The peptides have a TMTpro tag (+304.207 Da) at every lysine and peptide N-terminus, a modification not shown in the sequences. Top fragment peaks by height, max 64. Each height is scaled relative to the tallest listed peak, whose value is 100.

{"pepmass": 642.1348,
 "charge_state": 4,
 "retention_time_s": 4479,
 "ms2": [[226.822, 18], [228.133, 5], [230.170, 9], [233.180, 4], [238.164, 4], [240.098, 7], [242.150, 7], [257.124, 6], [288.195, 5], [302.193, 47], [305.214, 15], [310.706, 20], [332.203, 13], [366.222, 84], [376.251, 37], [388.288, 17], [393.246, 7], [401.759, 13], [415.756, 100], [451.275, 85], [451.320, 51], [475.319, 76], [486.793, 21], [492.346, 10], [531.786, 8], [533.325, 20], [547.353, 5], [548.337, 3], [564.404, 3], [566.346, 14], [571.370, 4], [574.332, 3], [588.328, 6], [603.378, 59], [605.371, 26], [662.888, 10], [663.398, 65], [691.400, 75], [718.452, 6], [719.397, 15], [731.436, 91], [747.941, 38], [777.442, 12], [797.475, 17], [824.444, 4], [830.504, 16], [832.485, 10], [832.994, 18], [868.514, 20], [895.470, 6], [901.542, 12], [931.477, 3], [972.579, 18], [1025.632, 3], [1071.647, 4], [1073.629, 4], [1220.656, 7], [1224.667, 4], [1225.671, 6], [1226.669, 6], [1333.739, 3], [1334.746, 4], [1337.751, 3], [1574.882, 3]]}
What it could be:
1. AVQQVAAVLGDKNPDK	99%
PTMs: only the fixed ones
Molecular formula: C95[13C]21H196N24[15N]6O33
Calculated monoisotopic mass: 2564.5108 Da
Error: -0.3 ppm
Backbone bonds with an ion: 15 of 15
Protein: Leucine--tRNA ligase (leuS, Q6MQU3)
Taxon: Bdellovibrio bacteriovorus
Neutral mass: 2564.510 Da
Ion assignments:
mz,ion
228.133,internal-VQ
242.150,internal-VAA
257.124,internal-QQ
305.214,intact tag
332.203,y3 2+
376.251,b1
451.320,y1
475.319,b2
547.353,internal-KN
548.337,y2-H2O
566.346,y2
603.378,b3
605.371,y5 2+
662.888,y6 2+
663.398,y3
691.400,y7 2+
719.397,internal-GDKN
731.436,b4
747.941,y8 2+
777.442,y4
797.475,y9 2+
830.504,b5
832.994,y10 2+
868.514,y11 2+
901.542,b6
972.579,b7
1071.647,b8

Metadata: Sample from Bdellovibrio bacteriovorus HD100. Recorded for this sample: strain: HD100 and K-12 MG1655; material: cell pellet; genotype: wild type; medium: Ca/HEPES buffer. Digestion: trypsin. Spectra from Orbitrap Fusion Lumos.